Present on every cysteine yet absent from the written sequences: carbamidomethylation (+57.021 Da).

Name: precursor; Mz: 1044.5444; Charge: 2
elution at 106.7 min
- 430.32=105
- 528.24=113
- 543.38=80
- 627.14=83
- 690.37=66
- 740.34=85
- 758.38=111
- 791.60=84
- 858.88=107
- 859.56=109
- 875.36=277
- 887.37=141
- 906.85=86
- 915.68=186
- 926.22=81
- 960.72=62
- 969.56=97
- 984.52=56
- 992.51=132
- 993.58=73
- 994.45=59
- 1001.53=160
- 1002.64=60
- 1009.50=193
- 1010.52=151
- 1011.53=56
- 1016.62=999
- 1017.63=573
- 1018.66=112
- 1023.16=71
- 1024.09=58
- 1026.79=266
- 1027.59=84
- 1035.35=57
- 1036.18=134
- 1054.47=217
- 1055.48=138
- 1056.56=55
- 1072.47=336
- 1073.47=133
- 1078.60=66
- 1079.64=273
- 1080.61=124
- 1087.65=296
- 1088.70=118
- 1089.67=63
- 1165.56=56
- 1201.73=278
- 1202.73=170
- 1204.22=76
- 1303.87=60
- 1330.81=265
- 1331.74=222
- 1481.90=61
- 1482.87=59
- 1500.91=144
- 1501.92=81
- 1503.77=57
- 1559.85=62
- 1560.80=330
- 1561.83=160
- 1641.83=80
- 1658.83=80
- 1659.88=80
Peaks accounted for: 430.32 is y4+, 543.38 is y5+, 690.37 is y6+, 791.60 is y7+, 1016.62 is y9+, 1087.65 is y10+, 1201.73 is y11+, 1330.81 is y12+, 1500.91 is y14+, 915.68 is y17++, 758.38 is b7+, 887.37 is b8+, 1001.53 is b9+, 1072.47 is b10+, 1658.83 is b15+, 740.34 is b7-H2O+, 984.52 is b9-NH3+, 1054.47 is b10-H2O+, 1641.83 is b15-NH3+, 1002.64 is b9+ isotope, 1017.63 is y9+ isotope, 1073.47 is b10+ isotope, 1088.70 is y10+ isotope, 1202.73 is y11+ isotope, 1331.74 is y12+ isotope, 1501.92 is y14+ isotope, 1659.88 is b15+ isotope
What it could be: {"EEITDGLENAPQTFIGLLK": 0.99}
PTMs: none
Theoretical neutral mass: 2087.0787 Da
Matched intensity: 56%
Bonds covered: 10 of 18
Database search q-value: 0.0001
From protein: NADPH-dependent curcumin reductase (curA, P76113)
Taxon: Escherichia coli
Precursor neutral mass: 2087.074 Da

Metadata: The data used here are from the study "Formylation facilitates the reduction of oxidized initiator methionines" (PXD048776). Sampled organism(s): Escherichia coli. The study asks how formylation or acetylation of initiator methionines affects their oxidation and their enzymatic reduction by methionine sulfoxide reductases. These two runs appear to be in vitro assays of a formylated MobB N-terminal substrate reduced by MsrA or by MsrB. Sample details: method: C18 nanoLC, Orbitrap Fusion Lumos, positive mode, DDA CID. Protease: trypsin. Frag. method: CID. The fragment scans are low resolution (about ±0.5 m/z).